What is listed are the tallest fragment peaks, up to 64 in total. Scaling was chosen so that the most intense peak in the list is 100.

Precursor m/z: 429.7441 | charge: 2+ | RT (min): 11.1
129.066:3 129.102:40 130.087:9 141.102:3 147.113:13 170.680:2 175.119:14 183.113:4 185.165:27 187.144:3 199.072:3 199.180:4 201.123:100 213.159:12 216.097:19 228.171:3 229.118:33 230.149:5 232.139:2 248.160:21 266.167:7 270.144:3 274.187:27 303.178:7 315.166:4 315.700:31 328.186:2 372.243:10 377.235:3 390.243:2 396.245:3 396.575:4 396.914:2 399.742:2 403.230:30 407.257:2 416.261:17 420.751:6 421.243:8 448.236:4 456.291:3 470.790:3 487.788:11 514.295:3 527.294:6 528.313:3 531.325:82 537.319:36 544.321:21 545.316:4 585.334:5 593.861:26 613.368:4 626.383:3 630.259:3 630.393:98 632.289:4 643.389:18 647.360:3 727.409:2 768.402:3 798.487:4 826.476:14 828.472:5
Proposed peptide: TNVQLAGR (strong)
Mods: none | Monoisotopic mass: 857.4719 Da | Share of listed intensity explained: 13% | Cleavages seen: 6 of 7 | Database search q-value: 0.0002 | Protein's organism: Akkermansia muciniphila | Order taken from the database: T1-N2
Identified fragments:
175.119: y1
232.139: y2
303.178: y3
416.261: y4
544.321: y5
643.389: y6
216.097: b2
315.166: b3
527.294: y5-NH3
199.072: b2-NH3
Looks chimeric with: DIVKEVR/2 at m/z 429.76, with b2 229.118, y2 274.187, b3 328.186, y3 403.230, y4 531.325, y5 630.393

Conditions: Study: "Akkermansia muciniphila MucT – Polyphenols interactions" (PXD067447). The specimen is from Akkermansia muciniphila ATCC BAA-835. Sample conditions: strain: MucT (ATCC BAA-835); material: cells; medium: basal medium; treatment: vehicle control; time: 12 h. The sample was digested using trypsin. For these measurements the instrument was Orbitrap Exploris 480 and fragmentation was done by HCD.